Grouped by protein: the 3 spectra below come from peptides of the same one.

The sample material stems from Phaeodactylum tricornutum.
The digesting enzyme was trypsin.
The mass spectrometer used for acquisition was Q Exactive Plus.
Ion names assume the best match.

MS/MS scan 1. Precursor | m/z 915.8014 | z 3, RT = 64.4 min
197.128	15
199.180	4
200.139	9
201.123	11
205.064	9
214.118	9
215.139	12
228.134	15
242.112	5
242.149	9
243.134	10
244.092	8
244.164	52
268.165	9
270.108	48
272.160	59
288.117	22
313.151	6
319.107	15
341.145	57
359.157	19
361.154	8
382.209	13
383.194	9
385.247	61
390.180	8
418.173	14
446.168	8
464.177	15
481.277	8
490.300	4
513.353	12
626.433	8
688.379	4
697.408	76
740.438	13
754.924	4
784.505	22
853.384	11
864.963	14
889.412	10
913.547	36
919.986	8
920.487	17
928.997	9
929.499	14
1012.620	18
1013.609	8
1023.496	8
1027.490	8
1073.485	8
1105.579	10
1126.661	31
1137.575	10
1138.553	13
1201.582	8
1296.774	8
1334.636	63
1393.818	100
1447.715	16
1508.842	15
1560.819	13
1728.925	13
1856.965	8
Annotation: 513.353 [y4] | 626.433 [y5] | 784.505 [y7] | 913.547 [y8] | 1012.620 [y9] | 1126.661 [y10] | 1296.774 [y12] | 1393.818 [y13] | 697.408 [y13++] | 1508.842 [y14] | 754.924 [y14++] | 1728.925 [y16] | 864.963 [y16++] | 1856.965 [y17] | 928.997 [y17++] | 1137.575 [y21++] | 288.117 [b3] | 359.157 [b4] | 889.412 [b9] | 919.986 [y17-H2O++] | 920.487 [y17-NH3++] | 1105.579 [y21-CH4SO++] | 270.108 [b3-H2O] | 341.145 [b4-H2O] | 200.139 [internal VQ-CO] | 205.064 [internal GM(+15.99)] | 214.118 [internal NV] | 228.134 [internal VQ] | 242.149 [internal ALG] | 268.165 [internal PGL] | 272.160 [internal SAL] | 319.107 [internal GM(+15.99)N] | 361.154 [internal M(+15.99)NV] | 382.209 [internal PGLN] | 383.194 [internal DPGL] | 418.173 [internal GM(+15.99)NV] | 464.177 [internal QGYD] | 481.277 [internal PGLNV] | 929.499 [y17++ isotope]
First choice: DATALGM(+15.99)NVQGYDPGLNVESALKLPR (confident)

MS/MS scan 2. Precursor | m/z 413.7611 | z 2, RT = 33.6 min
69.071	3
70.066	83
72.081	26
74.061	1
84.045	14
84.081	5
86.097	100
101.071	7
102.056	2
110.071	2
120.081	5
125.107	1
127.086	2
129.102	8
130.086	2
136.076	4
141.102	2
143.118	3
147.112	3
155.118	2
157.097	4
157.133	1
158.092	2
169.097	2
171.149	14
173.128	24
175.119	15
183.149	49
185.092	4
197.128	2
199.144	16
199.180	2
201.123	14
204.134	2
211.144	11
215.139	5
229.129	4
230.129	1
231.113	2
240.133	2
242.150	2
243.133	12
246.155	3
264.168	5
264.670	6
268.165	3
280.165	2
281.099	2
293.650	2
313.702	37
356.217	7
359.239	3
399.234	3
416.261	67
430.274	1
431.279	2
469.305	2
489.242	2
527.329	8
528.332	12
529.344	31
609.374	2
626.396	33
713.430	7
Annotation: 175.119 [y1] | 246.155 [y2] | 359.239 [y3] | 416.261 [y4] | 529.344 [y5] | 626.396 [y6] | 313.702 [y6++] | 713.430 [y7] | 201.123 [b2] | 158.092 [y1-NH3] | 229.129 [y2-NH3] | 399.234 [y4-NH3] | 609.374 [y6-NH3] | 280.165 [b3-H2O] | 173.128 [a2] | 157.097 [internal SP-CO] | 183.149 [internal PI-CO] | 185.092 [internal SP] | 211.144 [internal PI] | 242.150 [internal GLA] | 268.165 [internal PIG] | 70.066 [imm(P)] | 86.097 [imm(L/I)]
First choice: ISPIGLAR (confident)

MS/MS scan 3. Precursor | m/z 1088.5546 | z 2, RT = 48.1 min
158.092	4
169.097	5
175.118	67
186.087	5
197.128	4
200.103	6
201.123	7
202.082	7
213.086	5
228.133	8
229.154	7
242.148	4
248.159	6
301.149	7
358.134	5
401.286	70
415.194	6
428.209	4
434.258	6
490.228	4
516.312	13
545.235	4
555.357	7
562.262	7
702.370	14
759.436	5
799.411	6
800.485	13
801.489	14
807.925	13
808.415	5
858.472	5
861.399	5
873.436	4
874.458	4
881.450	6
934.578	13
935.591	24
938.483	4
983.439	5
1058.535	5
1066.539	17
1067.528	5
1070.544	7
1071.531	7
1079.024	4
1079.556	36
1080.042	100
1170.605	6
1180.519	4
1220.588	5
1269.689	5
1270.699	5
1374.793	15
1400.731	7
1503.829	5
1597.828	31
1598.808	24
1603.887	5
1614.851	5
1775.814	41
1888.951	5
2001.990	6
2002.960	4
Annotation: 175.118 [y1] | 401.286 [y3] | 516.312 [y4] | 702.370 [y6] | 858.472 [y7] | 1614.851 [y14] | 807.925 [y14++] | 881.450 [y15++] | 938.483 [y16++] | 202.082 [b2] | 301.149 [b3] | 415.194 [b4] | 562.262 [b5] | 861.399 [b8] | 1775.814 [b16] | 2001.990 [b18] | 158.092 [y1-NH3] | 1170.605 [y10-NH3] | 1597.828 [y14-NH3] | 799.411 [y14-NH3++] | 545.235 [b5-NH3] | 1079.556 [parent-H2O++] | 1080.042 [parent-NH3++] | 201.123 [internal LS] | 242.148 [internal QL] | 428.209 [internal PTTQ]
First choice: NSVNFPTTQLSERGEDIIR (confident)

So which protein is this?
phosphoglycerate dehydrogenase (PTTT1_LOCUS38506, A0A8J9SD13).

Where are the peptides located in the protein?
ISPIGLAR (60-67), DATALGMNVQGYDPGLNVESALKLPR (207-232), NSVNFPTTQLSERGEDIIR (361-379).

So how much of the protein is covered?
They account for 53 of the protein's 472 residues (11%).